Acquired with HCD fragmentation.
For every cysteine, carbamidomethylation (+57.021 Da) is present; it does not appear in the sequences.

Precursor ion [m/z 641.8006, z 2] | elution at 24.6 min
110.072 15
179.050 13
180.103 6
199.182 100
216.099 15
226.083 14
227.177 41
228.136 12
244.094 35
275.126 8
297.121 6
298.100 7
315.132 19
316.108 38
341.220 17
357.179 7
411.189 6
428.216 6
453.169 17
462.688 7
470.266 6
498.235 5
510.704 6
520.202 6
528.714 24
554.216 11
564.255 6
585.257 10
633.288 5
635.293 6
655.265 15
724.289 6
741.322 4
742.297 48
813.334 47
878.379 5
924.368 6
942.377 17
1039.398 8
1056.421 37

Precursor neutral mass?
Using (m/z − 1.00728) × 2, the mass is 1281.587 Da.

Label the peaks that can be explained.
y1 = 179.050, y2 = 316.108, y3 = 453.169, y4 = 554.216, y5 = 655.265, y6 = 742.297, y7 = 813.334, y8 = 942.377, y9 = 1056.421, y9^2 = 528.714, y10^2 = 585.257, b2 = 227.177, b3 = 341.220, b4 = 470.266, y2-H2O = 298.100, y6-H2O = 724.289, y8-H2O = 924.368, y8-H2O^2 = 462.688, y9-NH3 = 1039.398, y9-NH3^2 = 520.202, a2 = 199.182, precursor-NH3^2 = 633.288, NE-CO internal = 216.099, NE-H2O internal = 226.083, LN internal = 228.136, NE internal = 244.094, HH internal = 275.126, NEA-H2O internal = 297.121, NEA internal = 315.132, LNE internal = 357.179, LNEA internal = 428.216, immonium H = 110.072

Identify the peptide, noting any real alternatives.
LLNEASTTHHC
Probability: 99%

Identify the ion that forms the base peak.
That's a2 at m/z 199.182, in other words the first 2 residues (LL), charge 1+, minus CO.